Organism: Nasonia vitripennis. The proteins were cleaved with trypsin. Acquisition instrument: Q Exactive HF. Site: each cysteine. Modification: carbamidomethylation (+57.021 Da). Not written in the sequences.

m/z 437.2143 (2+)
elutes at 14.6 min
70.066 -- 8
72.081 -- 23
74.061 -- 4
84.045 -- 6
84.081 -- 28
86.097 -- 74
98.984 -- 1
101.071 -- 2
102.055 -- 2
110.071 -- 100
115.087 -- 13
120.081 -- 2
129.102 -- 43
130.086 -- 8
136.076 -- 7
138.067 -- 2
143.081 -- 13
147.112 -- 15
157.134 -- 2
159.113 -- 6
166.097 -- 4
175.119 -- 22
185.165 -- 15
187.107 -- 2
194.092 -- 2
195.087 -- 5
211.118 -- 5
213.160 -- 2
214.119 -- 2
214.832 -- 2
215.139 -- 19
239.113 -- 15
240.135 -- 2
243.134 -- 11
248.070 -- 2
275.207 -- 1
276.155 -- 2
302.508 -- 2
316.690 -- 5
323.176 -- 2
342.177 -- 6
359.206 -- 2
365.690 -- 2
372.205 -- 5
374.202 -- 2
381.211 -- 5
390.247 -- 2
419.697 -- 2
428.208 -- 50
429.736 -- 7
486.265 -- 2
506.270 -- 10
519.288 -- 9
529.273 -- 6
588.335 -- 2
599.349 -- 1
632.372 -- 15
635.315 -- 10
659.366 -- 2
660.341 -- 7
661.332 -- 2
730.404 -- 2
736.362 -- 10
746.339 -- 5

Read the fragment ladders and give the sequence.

Precursor m/z 437.2143, charge 2+, neutral mass 872.414 Da.

y series | from C-terminus | start H2O + H+ (19.018):
y1 175.119: +156.101 = R
y3 359.206: +184.087 = a gap, perhaps P + S
y4 506.270: +147.064 = F
y5 635.315: +129.045 = E
y6 736.362: +101.047 = T
Final y -> MH+: 137.06 = H

These singly charged ions give only part of the sequence: HTEF{184.087}R.

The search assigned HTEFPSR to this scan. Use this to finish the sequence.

Gap 184.087 -> PS (184.085)
The peptide's calculated mass is 872.414 Da.

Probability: 99%
Ions assigned: 110.071 -> imm(H) | 428.208 -> parent-H2O++ | 175.119 -> y1 | 239.113 -> b2 | 635.315 -> y5 | 736.362 -> y6 | 506.270 -> y4 | 70.066 -> imm(P) | 342.177 -> y3-NH3 | 84.045 -> imm(E-H2O) | 211.118 -> a2 | 74.061 -> imm(T) | 120.081 -> imm(F) | 102.055 -> imm(E) | 359.206 -> y3